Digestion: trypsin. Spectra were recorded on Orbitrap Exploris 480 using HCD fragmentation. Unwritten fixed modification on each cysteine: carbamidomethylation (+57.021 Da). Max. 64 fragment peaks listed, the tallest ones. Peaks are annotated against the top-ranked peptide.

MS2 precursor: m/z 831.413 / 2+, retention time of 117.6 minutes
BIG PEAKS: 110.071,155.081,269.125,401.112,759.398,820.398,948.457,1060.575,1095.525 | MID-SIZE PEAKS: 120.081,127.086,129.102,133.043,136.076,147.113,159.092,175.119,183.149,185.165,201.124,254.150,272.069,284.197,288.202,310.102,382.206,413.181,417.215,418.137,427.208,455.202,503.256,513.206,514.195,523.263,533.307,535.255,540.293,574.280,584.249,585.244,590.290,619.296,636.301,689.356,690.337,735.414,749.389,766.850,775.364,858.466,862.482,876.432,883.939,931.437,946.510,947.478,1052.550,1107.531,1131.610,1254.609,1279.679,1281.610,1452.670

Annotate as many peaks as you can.
1060.575 is y10, 401.112 is b3-NH3, 129.102 is y1-H2O, 272.069 is b2-NH3, 147.113 is y1, 585.244 is b5-NH3, 636.301 is y6, 1131.610 is y11, 418.137 is b3, 133.043 is immonium C(cam), 514.195 is b4-NH3, 513.206 is b4-H2O, 535.255 is y5, 417.215 is int. LTAM, 584.249 is b5-H2O, 862.482 is y8, 749.389 is y7

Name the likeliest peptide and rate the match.
QCELAPTLLTAMEGK [0.99]

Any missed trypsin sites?
None were missed.